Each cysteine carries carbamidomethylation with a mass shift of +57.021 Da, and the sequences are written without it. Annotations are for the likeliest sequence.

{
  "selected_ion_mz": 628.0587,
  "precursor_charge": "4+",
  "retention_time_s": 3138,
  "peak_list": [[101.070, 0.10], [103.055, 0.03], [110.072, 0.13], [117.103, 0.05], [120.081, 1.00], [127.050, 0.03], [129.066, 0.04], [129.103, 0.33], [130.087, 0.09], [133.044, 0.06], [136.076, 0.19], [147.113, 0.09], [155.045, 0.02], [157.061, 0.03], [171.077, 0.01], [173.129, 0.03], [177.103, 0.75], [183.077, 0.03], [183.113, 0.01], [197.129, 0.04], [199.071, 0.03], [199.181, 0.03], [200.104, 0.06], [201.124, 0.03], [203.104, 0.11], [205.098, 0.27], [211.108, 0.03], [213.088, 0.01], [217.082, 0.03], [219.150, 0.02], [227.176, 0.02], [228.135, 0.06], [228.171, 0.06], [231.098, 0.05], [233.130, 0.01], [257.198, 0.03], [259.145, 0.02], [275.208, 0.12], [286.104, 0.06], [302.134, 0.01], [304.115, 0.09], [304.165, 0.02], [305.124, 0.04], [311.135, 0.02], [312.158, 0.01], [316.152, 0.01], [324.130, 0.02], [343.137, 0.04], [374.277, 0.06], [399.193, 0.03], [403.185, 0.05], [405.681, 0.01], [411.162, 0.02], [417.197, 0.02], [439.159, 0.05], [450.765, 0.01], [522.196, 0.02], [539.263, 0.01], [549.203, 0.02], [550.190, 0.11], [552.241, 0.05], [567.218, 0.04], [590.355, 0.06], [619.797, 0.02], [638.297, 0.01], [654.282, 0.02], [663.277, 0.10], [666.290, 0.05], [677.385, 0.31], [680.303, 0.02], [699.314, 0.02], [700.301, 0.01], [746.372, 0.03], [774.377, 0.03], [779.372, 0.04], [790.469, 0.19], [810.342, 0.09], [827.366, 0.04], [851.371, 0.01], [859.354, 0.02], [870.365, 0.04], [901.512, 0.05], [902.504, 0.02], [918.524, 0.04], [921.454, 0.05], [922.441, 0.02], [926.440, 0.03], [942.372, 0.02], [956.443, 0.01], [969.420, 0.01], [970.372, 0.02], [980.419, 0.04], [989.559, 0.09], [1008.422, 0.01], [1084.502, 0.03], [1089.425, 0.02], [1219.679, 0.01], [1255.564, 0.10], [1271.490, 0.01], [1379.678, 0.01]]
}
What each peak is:
  147.11 y1
  275.21 y2
  374.28 y3
  590.36 y5
  677.39 y6
  790.47 y7
  918.52 y8
  989.56 y9
  1379.68 y12
  205.10 b2
  304.17 b3
  870.37 b8
  129.10 y1-18
  130.09 y1-17
  257.20 y2-18
  901.51 y8-17
  450.77 y8-18^2
  851.37 b15-18^2
  177.10 a2
  173.13 IS-28 internal
  183.11 IS-18 internal
  199.07 SE-18 internal
  200.10 AQ internal
  201.12 IS internal
  203.10 TE-28 internal
  213.09 TE-18 internal
  217.08 SE internal
  228.14 VQ internal
  228.17 VK internal
  231.10 TE internal
  286.10 SSE-18 internal
  302.13 TEA internal
  304.12 SSE internal
  316.15 SEV internal
  324.13 DAH internal
  403.19 SSEV internal
  417.20 ISSE internal
  439.16 DDAH internal
  101.07 imm. Q
  110.07 imm. H
  120.08 imm. F
  133.04 imm. C(cam)
Plausible peptides:
- GFVQDDAHIFCTEAQISSEVKK 0.99
Molecular formula: C109H169N29O37S
Error: +4.1 ppm
Cleavages seen: 12 of 21
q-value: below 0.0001
Neutral mass: 2508.206 Da
Residues whose order the peaks leave open: G1-F2, Q4-H8, I9-F10, C11-E13, S18-E19

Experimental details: The sample: material: cell pellet. Protein digestion was performed with trypsin. Data acquired on Q Exactive.